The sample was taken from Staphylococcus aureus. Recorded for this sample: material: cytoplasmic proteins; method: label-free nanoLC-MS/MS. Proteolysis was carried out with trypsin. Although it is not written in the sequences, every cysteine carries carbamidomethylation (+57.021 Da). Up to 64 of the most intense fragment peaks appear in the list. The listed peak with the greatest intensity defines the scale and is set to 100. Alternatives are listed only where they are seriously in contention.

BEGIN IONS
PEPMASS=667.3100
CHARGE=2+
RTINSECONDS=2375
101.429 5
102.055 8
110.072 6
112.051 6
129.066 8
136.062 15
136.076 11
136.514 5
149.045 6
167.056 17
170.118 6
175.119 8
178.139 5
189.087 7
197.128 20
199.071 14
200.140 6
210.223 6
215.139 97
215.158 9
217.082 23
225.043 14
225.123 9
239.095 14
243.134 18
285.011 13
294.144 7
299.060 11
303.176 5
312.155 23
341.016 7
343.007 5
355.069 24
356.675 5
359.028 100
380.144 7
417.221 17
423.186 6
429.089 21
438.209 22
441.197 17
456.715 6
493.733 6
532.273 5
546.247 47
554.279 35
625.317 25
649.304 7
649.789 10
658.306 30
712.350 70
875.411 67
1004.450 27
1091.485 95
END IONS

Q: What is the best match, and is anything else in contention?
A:
1. EISEYSAHNQR	very strong

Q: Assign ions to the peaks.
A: 102.055 -> a1; 110.072 -> immonium H; 136.076 -> immonium Y; 175.119 -> y1; 189.087 -> int SE-CO; 199.071 -> int SE-H2O; 215.139 -> a2; 217.082 -> int SE; 225.123 -> b2-H2O; 243.134 -> b2; 303.176 -> y2; 312.155 -> b3-H2O; 356.675 -> y6++; 380.144 -> int SEY; 417.221 -> y3; 438.209 -> y7++; 441.197 -> b4-H2O; 546.247 -> y9++; 554.279 -> y4; 625.317 -> y5; 658.306 -> p-H2O++; 712.350 -> y6; 875.411 -> y7; 1004.450 -> y8; 1091.485 -> y9

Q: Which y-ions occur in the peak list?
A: y1, y2, y3, y4, y5, y6, y7, y8 and y9.

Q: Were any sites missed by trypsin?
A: Count: 0.

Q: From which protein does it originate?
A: GTP cyclohydrolase FolE2 (folE2, Q99W43), residues 181 to 191.

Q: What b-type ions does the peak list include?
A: b2.